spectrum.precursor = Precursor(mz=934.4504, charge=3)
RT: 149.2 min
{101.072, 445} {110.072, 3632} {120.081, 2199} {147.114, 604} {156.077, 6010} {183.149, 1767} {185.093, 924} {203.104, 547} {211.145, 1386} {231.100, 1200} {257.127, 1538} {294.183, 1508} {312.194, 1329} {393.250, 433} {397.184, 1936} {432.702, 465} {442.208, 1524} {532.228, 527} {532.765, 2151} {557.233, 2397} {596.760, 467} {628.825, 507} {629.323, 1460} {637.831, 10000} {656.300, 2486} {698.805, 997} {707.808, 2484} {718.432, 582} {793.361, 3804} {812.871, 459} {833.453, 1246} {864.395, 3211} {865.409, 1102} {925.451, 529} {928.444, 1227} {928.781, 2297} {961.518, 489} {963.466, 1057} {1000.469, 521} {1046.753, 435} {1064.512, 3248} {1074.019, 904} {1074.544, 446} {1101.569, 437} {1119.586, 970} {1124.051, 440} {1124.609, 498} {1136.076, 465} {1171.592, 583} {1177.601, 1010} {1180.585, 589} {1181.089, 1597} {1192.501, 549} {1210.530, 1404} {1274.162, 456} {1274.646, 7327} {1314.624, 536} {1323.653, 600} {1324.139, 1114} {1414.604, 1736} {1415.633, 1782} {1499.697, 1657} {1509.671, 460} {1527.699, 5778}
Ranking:
- ETTEAAC[+57.0215]RYGAFGLPITVAHVDGQTH: 0.99
Monoisotopic mass: 2800.3239 Da
Mass error: +2.0 ppm
Share of listed intensity explained: 85%
Bond coverage: 15 of 25
Taxon: Homo sapiens
Neutral mass: 2800.329 Da
Order taken from the database: E1-T2, T3-A5, A6-A11, F12-G13, G23-Q24
Peak labels: 637.831 [y12^2], 1274.646 [y12], 156.077 [y1], 1527.699 [b14], 793.361 [y7], 110.072 [imm. H], 1064.512 [y10], 864.395 [y8], 656.300 [y6], 707.808 [b13^2], 557.233 [y5], 928.781 [p-17^3], 120.081 [imm. F], 532.765 [y10^2], 397.184 [y7^2], 183.149 [internal LP-28], 1414.604 [b13], 1499.697 [a14], 1181.089 [b22^2 isotope], 257.127 [y2], 442.208 [y4], 294.183 [internal PIT-18], 629.323 [y12-17^2], 1210.530 [b11], 211.145 [internal LP], 312.194 [internal PIT], 928.444 [p-18^3], 231.100 [b2], 963.466 [y9], 1177.601 [y11], 698.805 [b13-18^2], 1323.653 [b25^2], 1180.585 [b22^2], 1192.501 [b11-18], 203.104 [a2], 1314.624 [b25-18^2], 532.228 [b5], 628.825 [y12-18^2], 596.760 [b11-18^2], 432.702 [y8^2], 1509.671 [b14-18], 812.871 [b15^2], 101.072 [imm. Q]

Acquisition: The sample is from Homo sapiens. Experimental condition: method: Q Exactive, LC-MS/MS. Frag. method: HCD.